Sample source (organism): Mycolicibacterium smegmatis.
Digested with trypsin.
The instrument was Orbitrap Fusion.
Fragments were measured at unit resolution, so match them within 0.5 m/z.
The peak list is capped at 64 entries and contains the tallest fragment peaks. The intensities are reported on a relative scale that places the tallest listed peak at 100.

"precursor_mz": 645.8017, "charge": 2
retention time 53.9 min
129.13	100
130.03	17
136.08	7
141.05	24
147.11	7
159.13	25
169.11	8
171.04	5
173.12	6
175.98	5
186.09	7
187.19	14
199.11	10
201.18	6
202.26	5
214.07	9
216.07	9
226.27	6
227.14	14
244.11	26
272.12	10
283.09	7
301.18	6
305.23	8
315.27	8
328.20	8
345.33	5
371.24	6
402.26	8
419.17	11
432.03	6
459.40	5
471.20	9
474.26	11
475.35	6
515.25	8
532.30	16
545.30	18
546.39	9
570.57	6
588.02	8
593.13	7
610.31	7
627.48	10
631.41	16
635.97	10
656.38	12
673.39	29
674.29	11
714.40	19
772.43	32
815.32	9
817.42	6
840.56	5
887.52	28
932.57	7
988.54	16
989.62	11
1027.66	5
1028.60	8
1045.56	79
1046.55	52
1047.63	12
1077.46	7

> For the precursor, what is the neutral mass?
By the relation M = (m/z − 1.00728) × 2, M is 1289.589 Da.

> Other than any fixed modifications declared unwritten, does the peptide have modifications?
No modifications to list.

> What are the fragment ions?
129.13 -> y1-H2O, 147.11 -> y1, 169.11 -> b2-H2O, 187.19 -> b2, 216.07 -> a3, 226.27 -> b3-H2O, 244.11 -> b3, 305.23 -> y3, 402.26 -> y4-NH3, 419.17 -> y4, 474.26 -> b5, 532.30 -> y5, 610.31 -> y11 2+, 631.41 -> y6, 817.42 -> y7, 932.57 -> y8

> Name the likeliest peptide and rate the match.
{"ADGDDWVLNGTK": "99%"}

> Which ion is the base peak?
Ion y1-H2O is the peak at m/z 129.13: the last residue (K), charge 1+ after loss of water.

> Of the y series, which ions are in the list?
y1, y3, y4, y5, y6, y7, y8 and y11.